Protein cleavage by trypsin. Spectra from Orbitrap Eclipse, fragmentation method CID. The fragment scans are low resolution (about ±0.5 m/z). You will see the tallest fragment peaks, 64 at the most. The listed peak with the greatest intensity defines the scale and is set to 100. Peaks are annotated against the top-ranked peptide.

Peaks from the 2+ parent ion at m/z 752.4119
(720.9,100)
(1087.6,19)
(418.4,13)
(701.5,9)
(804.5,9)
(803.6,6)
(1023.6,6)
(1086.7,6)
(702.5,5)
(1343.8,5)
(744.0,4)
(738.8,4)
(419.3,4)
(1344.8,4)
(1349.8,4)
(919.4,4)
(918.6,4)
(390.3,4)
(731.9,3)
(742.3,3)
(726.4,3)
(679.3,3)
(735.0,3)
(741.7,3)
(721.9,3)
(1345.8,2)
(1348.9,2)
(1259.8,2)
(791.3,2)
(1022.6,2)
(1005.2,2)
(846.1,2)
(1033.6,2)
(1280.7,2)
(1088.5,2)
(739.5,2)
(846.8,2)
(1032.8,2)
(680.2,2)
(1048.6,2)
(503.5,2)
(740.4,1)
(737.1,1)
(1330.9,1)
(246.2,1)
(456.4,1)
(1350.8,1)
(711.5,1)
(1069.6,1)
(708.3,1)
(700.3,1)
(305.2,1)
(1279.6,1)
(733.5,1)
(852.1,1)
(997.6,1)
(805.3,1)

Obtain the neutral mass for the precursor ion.
1502.809 Da [(m/z − 1.00728) × 2].

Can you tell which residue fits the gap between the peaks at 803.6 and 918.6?
The peaks are 115.0 apart, matching aspartate (D) with residue mass 115.0.

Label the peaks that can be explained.
390.3	a1
418.4	b1
419.3	b1 iso1
701.5	b4
702.5	b4 iso1
803.6	y7
918.6	y8
919.4	b6
1086.7	y10

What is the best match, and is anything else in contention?
[TMTpro]-LPADAM[Oxidation]LPEAR, confident, 99%

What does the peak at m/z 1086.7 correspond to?
m/z 1086.7 = y10; the last 10 residues (PADAMLPEAR), charge 1+.